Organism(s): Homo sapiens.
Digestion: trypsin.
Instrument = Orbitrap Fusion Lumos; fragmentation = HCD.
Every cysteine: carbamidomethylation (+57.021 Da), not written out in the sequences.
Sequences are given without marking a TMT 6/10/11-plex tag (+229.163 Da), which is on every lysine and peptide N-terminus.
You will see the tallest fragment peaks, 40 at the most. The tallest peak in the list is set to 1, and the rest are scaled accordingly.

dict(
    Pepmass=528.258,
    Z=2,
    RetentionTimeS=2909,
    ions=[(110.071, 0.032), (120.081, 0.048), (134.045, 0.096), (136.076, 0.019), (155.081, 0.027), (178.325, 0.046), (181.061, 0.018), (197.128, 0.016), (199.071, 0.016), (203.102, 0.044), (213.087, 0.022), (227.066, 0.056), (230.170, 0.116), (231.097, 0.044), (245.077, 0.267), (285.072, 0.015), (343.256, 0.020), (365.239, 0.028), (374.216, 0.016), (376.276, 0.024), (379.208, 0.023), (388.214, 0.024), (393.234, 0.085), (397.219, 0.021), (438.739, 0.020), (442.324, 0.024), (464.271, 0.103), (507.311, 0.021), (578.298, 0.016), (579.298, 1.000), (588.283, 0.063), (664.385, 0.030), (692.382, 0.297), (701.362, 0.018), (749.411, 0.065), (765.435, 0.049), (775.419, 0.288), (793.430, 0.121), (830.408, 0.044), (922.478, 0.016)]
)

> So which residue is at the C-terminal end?
Aspartate (D).

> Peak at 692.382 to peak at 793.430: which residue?
Subtraction gives 101.048, which matches the residue mass of threonine (T) (101.048).

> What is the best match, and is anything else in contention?
YADLTED
Assignment confidence: 0.99

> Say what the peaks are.
134.045 (y(1)) | 136.076 (imm(Y)) | 203.102 (internal TE-CO) | 213.087 (internal TE-H2O) | 230.170 (intact tag) | 231.097 (internal TE) | 245.077 (y(2)-H2O) | 365.239 (a(1)) | 393.234 (b(1)) | 464.271 (b(2)) | 579.298 (b(3)) | 664.385 (a(4)) | 692.382 (b(4)) | 765.435 (a(5)) | 775.419 (b(5)-H2O) | 793.430 (b(5)) | 922.478 (b(6))

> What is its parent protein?
Probable phosphoglycerate mutase 4 (PGAM4, Q8N0Y7), residues 142 to 148; it is shared, with other genes numbering 1.

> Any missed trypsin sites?
Zero.